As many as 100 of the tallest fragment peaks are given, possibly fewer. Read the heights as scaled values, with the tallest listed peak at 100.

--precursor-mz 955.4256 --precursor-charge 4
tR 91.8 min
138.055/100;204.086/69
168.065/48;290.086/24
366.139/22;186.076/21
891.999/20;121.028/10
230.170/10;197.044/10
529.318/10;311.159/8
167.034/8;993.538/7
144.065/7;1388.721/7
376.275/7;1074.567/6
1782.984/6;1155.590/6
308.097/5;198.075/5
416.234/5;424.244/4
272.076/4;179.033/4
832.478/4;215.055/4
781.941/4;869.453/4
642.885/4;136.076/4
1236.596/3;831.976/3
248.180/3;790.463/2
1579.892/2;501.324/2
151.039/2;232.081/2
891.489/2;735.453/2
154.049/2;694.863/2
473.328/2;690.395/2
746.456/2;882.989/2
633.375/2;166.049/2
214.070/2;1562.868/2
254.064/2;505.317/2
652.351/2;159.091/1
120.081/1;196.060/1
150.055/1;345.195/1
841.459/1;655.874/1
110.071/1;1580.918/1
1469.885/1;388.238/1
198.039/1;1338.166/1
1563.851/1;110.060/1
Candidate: [+229.1629]-FN[+2236.7623]LTEIQEK[+229.1629] selected as M+2 (0.90)
Modifications: a TMT 6/10/11-plex tag on the N-terminus, an N-glycan of composition HexNAc4Hex5NeuGc2 on N2 and a TMT 6/10/11-plex tag on K9
Molecular formula: C150[13C]8H256N20[15N]2O84
Monoisotopic mass: 3815.6646 Da
Bonds covered: 4 of 8
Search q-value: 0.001
Precursor neutral mass: 3817.673 Da (M+2 peak)
Order taken from the database: F1-E5
Labelled peaks: 120.081 (imm F); 138.055 (HexNAc fragment); 144.065 (HexNAc fragment); 168.065 (HexNAc-2H2O); 186.076 (HexNAc-H2O); 204.086 (HexNAc); 230.170 (tag ion); 290.086 (NeuGc-H2O); 308.097 (NeuGc); 366.139 (HexHexNAc); 376.275 (y1); 505.317 (y2); 633.375 (y3); 746.456 (y4); 790.463 (Y0++); 891.999 (Y1++); 993.538 (Y2++); 1074.567 (Y3++); 1155.590 (Y4++); 1236.596 (Y5++); 1579.892 (Y0); 1782.984 (Y1)

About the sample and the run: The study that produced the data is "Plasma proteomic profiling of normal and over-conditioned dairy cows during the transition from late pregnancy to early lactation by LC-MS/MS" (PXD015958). Sample origin: Bos taurus. The sample: strain: Holstein; material: blood plasma. Peptides were generated by digestion with trypsin. Source instrument: Q Exactive Plus.